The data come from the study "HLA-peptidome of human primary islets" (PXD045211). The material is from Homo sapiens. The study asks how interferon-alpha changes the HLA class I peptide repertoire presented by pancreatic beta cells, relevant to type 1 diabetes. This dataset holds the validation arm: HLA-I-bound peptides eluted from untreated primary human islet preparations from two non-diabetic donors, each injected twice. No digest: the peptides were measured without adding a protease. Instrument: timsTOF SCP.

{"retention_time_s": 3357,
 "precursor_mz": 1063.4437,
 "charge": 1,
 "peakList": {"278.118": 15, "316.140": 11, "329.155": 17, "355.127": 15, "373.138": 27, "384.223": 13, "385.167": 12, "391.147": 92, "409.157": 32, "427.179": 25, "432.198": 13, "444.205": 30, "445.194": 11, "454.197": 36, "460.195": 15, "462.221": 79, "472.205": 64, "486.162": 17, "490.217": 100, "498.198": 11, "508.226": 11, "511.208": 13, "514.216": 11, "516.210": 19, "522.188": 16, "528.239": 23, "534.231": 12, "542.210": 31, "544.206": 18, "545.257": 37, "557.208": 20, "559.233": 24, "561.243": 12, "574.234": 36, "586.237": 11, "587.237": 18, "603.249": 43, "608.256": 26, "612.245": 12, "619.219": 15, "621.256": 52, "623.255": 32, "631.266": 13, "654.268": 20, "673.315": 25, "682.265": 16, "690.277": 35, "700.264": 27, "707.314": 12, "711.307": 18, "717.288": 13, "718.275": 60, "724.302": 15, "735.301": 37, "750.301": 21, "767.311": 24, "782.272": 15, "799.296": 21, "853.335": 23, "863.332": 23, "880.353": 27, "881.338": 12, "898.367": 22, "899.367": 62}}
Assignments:
m/z 329.155: y2 +YF
m/z 574.234: y4 +MN
m/z 673.315: y5 +V
m/z 391.147: b4
m/z 490.217: b5 +V
m/z 621.256: b6 +M
m/z 735.301: b7 +N
m/z 898.367: b8 +Y
m/z 557.208: y4-17
m/z 373.138: b4-18
m/z 472.205: b5-18
m/z 603.249: b6-18
m/z 717.288: b7-18
m/z 718.275: b7-17
m/z 880.353: b8-18
m/z 881.338: b8-17
m/z 462.221: a5
m/z 707.314: a7
m/z 409.157: internal MNY
m/z 460.195: internal DVMN
m/z 508.226: internal VMNY
First choice: SSTDVMNYF
ID confidence: very strong
Other candidates: nothing close
PTMs: none | Matched intensity: 48% | Bond coverage: 5 of 8 | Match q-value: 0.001 | Protein: Regenerating islet-derived protein 3-gamma (REG3G, Q6UW15) | Location: 123-131 | Organism: Homo sapiens | Measured neutral mass: 1062.436 Da